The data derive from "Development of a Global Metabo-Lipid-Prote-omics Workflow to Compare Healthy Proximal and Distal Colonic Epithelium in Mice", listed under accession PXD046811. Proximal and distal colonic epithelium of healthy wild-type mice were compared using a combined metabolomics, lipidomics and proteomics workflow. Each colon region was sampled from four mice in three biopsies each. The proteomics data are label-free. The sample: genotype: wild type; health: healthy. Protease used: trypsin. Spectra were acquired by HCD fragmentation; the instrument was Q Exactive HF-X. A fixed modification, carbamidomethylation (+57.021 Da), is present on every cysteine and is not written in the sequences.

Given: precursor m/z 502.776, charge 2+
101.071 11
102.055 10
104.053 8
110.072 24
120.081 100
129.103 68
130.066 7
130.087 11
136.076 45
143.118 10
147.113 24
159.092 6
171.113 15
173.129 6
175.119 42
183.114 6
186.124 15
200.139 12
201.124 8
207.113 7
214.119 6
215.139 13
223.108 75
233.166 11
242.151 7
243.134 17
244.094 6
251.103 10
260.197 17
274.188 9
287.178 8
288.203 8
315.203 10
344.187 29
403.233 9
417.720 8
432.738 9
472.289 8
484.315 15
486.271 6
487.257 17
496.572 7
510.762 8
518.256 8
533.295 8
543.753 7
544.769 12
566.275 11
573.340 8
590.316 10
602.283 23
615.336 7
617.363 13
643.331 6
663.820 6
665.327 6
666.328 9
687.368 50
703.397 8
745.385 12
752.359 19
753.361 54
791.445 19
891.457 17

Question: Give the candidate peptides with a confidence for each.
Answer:
- IGFPSTSPAK (prob. 0.99)

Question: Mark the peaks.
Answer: 120.081 (imm(F)), 129.103 (y1-H2O), 130.087 (y1-NH3), 143.118 (a2), 147.113 (y1), 171.113 (b2), 200.139 (y2-H2O), 201.124 (y2-NH3), 315.203 (y3), 344.187 (y7^2), 417.720 (y8^2), 590.316 (y6), 687.368 (y7), 891.457 (y9)
Further peaks fit a co-eluting peptide: SYSFDEVR, charge 2, m/z 501.73; its peaks: 175.119 (y1), 251.103 (b2), 274.188 (y2), 403.233 (y3), 518.256 (y4), 665.327 (y5), 752.359 (y6)